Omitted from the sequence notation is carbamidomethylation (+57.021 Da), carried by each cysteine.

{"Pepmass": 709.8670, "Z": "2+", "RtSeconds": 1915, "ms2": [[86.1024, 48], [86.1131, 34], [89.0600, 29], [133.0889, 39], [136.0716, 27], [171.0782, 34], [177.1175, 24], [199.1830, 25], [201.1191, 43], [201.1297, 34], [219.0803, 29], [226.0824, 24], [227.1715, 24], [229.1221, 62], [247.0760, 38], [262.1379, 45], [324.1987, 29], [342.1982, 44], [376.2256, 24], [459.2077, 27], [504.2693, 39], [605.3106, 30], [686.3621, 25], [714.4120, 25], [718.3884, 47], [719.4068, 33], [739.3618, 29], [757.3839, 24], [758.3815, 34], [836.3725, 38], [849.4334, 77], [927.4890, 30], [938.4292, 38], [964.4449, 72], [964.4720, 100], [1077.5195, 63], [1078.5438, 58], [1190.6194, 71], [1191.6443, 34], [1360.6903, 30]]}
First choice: EVLLDMLTQ(+0.98)LDK (confidence 50%); or EVILDMLTQ(+0.98)LDK (confidence 50%)
Assigned peaks for the leading candidate: [(201.1191, "a2"), (229.1221, "b2"), (262.1379, "y2"), (342.1982, "b3"), (459.2077, "internal TQ(+0.98)LD"), (504.2693, "y4"), (605.3106, "y5"), (718.3884, "y6"), (849.4334, "y7"), (964.4720, "y8"), (1190.6194, "y10")]

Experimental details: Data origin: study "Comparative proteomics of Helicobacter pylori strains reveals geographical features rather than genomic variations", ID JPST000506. Recorded for this sample: organism: Helicobacter pylori. enzyme=trypsin.